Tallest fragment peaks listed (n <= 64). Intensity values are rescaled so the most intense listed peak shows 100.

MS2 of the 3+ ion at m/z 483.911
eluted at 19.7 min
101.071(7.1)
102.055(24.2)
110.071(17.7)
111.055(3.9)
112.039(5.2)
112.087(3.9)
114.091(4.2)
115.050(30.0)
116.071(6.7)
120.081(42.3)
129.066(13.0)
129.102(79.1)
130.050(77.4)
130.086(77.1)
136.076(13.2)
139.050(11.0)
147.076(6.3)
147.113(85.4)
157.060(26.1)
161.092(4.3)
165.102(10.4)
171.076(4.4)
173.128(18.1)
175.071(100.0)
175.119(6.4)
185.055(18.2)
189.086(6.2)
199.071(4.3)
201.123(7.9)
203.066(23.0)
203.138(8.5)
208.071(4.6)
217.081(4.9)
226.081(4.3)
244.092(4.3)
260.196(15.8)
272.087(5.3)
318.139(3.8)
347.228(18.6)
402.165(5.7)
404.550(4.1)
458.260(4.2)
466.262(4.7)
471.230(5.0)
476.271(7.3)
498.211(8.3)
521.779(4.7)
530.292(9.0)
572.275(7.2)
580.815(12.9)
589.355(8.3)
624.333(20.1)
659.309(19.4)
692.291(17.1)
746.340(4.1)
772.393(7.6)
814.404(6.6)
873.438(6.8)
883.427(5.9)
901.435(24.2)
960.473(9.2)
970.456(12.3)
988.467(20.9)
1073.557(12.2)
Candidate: DSSTQRADLESIK (0.99)
Modified residues: none
Chemical formula: C58H100N18O25
Calculated monoisotopic mass: 1448.7107 Da
Explained intensity: 51%
Cleavages seen: 10 of 12
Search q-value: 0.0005
Protein's organism: Equus caballus
Residues whose order the peaks leave open: D1-S2, R6-A7
Fragment annotation:
101.071(7.1) imm Q
102.055(24.2) imm E
110.071(17.7) none
111.055(3.9) none
112.039(5.2) none
112.087(3.9) imm R-17
114.091(4.2) none
115.050(30.0) none
116.071(6.7) none
120.081(42.3) none
129.066(13.0) none
129.102(79.1) y1-18
130.050(77.4) none
130.086(77.1) y1-17
136.076(13.2) none
139.050(11.0) none
147.076(6.3) none
147.113(85.4) y1
157.060(26.1) none
161.092(4.3) none
165.102(10.4) none
171.076(4.4) none
173.128(18.1) none
175.071(100.0) a2
175.119(6.4) none
185.055(18.2) b2-18
189.086(6.2) none
199.071(4.3) none
201.123(7.9) none
203.066(23.0) b2
203.138(8.5) none
208.071(4.6) none
217.081(4.9) none
226.081(4.3) none
244.092(4.3) none
260.196(15.8) y2
272.087(5.3) b3-18
318.139(3.8) none
347.228(18.6) y3
402.165(5.7) none
404.550(4.1) none
458.260(4.2) y4-18
466.262(4.7) y8^2
471.230(5.0) int QRAD
476.271(7.3) y4
498.211(8.3) none
521.779(4.7) y9-17^2
530.292(9.0) y9^2
572.275(7.2) none
580.815(12.9) y10^2
589.355(8.3) y5
624.333(20.1) y11^2
659.309(19.4) none
692.291(17.1) none
746.340(4.1) b7
772.393(7.6) none
814.404(6.6) none
873.438(6.8) none
883.427(5.9) none
901.435(24.2) none
960.473(9.2) none
970.456(12.3) none
988.467(20.9) none
1073.557(12.2) none

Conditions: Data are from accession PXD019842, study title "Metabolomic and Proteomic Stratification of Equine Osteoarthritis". The sample was sourced from Equus caballus. Sample conditions: material: synovial fluid; extract: ProteoMiner depleted. Proteolysis was carried out with trypsin. Note that the instrument was Q Exactive.